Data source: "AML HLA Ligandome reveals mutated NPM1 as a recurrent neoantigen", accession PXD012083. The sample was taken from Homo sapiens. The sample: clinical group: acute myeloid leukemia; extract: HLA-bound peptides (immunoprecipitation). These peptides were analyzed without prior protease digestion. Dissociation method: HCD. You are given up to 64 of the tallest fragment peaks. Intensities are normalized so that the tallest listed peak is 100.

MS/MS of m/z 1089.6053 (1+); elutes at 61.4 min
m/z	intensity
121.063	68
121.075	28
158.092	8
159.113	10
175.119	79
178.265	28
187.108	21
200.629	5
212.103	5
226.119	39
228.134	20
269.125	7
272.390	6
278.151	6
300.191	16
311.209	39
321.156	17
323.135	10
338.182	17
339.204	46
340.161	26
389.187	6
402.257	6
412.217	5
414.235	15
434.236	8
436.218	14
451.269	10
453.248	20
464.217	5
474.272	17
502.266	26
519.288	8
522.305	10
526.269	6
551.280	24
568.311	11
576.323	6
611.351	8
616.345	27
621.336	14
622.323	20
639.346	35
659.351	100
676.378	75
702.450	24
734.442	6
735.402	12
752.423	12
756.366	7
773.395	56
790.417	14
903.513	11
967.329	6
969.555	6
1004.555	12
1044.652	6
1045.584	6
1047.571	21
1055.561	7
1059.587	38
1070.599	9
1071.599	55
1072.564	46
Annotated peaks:
  175.119 y1 +R
  338.182 y2 +Y
  451.269 y3 +I
  522.305 y4 +A
  676.378 y6 +PG
  790.417 y7 +N
  903.513 y8 +I
  187.108 b2 +SV
  300.191 b3 +I
  414.235 b4 +N
  568.311 b6 +PG
  639.346 b7 +A
  752.423 b8 +I
  659.351 y6-NH3
  773.395 y7-NH3
  551.280 b6-NH3
  621.336 b7-H2O
  622.323 b7-NH3
  735.402 b8-NH3
  159.113 a2
  611.351 a7
  1071.599 parent-H2O
  1072.564 parent-NH3
  212.103 int NP
  226.119 int PGA
  228.134 int IN
  269.125 int NPG
  339.204 int PGAI
  340.161 int NPGA
  502.266 int PGAIY
Hits: {"SVINPGAIYR": "99%"}
Modifications: none
Formula: C49H80N14O14
Calculated mass: 1088.5978 Da
Precursor mass error: +0.2 ppm
Share of listed intensity explained: 63%
Protein: Integrin alpha-4 (ITGA4, P13612)
Position in protein: 81-90
Precursor neutral mass: 1088.598 Da
Residues whose order the peaks leave open: S1-V2, P5-G6